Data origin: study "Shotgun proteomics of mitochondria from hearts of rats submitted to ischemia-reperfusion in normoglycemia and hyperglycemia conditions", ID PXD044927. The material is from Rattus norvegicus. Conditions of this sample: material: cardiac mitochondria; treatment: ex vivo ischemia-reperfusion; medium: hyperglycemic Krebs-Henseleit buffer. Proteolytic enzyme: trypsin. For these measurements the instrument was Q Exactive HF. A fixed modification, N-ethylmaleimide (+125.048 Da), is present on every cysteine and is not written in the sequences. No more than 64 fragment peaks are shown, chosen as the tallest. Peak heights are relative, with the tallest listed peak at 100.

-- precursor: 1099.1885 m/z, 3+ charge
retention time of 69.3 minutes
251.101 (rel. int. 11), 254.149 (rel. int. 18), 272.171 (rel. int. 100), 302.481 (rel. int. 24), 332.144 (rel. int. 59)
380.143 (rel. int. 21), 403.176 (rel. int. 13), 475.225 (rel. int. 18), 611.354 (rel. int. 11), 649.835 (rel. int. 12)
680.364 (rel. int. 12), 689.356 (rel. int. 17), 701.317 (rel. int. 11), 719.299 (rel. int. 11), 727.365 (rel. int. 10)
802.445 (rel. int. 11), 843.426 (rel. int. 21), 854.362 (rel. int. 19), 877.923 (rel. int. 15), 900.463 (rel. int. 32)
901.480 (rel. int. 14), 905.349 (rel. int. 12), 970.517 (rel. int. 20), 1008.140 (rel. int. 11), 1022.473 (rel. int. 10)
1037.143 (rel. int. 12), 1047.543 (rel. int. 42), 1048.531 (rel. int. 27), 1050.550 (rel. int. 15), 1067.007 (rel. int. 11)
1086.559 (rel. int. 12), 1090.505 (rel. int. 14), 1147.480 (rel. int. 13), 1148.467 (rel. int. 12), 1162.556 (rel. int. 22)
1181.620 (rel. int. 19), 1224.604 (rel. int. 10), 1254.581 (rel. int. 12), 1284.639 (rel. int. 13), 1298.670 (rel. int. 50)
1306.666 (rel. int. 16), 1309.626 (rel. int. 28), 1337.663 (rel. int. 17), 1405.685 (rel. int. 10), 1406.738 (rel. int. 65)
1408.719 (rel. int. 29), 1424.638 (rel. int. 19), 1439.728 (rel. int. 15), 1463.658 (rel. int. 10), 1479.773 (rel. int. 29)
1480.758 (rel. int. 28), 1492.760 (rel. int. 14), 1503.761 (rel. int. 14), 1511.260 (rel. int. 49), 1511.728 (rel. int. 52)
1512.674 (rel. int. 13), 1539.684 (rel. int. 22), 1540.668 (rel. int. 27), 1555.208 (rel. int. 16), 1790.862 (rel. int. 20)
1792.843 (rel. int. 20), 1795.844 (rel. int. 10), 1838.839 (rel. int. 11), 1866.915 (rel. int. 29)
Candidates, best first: none found